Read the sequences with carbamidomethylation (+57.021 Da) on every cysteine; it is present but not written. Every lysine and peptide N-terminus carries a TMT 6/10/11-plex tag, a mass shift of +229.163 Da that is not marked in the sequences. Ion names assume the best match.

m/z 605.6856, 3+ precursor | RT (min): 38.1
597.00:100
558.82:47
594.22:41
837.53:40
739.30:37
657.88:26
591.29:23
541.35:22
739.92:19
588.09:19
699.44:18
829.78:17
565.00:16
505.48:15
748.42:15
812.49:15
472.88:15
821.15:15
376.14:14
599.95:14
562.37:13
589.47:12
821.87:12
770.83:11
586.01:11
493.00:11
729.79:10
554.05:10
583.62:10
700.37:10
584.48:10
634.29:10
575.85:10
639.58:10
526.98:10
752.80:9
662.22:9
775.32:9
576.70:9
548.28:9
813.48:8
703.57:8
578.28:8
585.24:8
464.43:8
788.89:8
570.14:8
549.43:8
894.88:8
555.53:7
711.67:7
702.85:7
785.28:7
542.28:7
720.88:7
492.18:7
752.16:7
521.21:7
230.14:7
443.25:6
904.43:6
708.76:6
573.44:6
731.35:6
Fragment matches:
y9^2: 558.82
b5: 699.44
b6: 812.49
b13^2: 821.15
precursor-18^3: 599.95
y12^2: 729.79
b5 M+1: 700.37
b10^2: 634.29
b12^2: 752.80
y5: 662.22
y6: 775.32
y4: 548.28
b6 M+1: 813.48
b11^2: 702.85
y7: 904.43
What it could be:
* AGLVELVEINHVHR - 99%
Elemental formula: C78[13C]4H136N23[15N]O22; Explained intensity: 22%; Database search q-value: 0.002; Source protein: Spermidine N(1)-acetyltransferase (speG, P0A952); Protein positions: 69-82; Taxon: Escherichia coli

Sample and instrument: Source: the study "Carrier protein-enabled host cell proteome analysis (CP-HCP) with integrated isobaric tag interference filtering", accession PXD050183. Biological source: Escherichia coli. Experimental condition: strain: DH5-alpha; material: cell lysate digest; medium: LB broth. Proteolytic enzyme: trypsin. Instrument and fragmentation method: Orbitrap Fusion, CID. Fragment m/z values are accurate only to about 0.5.